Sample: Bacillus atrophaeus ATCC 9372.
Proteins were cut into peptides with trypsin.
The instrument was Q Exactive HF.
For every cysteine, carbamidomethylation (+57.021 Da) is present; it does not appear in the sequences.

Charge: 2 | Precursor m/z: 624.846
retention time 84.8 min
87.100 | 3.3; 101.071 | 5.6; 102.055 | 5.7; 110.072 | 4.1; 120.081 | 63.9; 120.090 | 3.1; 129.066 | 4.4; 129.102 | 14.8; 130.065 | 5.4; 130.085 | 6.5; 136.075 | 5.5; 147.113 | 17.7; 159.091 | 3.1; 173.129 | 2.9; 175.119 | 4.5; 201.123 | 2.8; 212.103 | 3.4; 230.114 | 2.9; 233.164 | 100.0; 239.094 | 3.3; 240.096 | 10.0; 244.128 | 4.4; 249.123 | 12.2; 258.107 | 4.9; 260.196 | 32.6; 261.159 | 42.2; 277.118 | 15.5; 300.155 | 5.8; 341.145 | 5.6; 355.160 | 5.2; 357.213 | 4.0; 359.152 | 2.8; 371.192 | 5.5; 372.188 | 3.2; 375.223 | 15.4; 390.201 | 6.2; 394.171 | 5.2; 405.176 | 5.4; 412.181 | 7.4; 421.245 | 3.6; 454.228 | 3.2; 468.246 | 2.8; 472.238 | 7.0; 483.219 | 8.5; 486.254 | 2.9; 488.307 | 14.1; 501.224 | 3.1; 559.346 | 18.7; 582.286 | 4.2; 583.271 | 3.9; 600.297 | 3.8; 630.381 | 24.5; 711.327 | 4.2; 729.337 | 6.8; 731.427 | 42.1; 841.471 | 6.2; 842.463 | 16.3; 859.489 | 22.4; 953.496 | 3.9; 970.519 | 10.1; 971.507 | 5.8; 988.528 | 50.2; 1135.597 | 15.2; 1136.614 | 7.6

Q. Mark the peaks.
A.
101.071,immonium Q
102.055,immonium E
120.081,immonium F
129.102,y1-H2O+
130.085,y1-NH3+
147.113,y1+
212.103,internal-QT-H2O
230.114,internal-QT
233.164,a2+
240.096,internal-EQ-H2O
244.128,internal-TAA
249.123,internal-FE-CO
258.107,internal-EQ
260.196,y2+
261.159,b2+
277.118,internal-FE
300.155,internal-ALD
357.213,y3-H2O+
371.192,internal-AALD
372.188,b3-H2O+
375.223,y3+
390.201,b3+
405.176,internal-FEQ
421.245,y8-H2O++
486.254,y9-NH3++
488.307,y4+
559.346,y5+
630.381,y6+
731.427,y7+
841.471,y8-H2O+
842.463,y8-NH3+
859.489,y8+
970.519,y9-H2O+
971.507,y9-NH3+
988.528,y9+
1135.597,y10+

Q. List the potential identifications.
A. IFEQTAALDIK (secure)

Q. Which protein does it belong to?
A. Rieske [2Fe-2S] oxygenase (BATR1942_02845, A0ABM5LUR7), residues 202 to 212.

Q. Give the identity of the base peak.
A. You are looking at a2+ at m/z 233.164, which corresponds to the first 2 residues (IF), charge 1+, minus CO.

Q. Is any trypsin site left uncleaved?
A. Missed cleavages: none.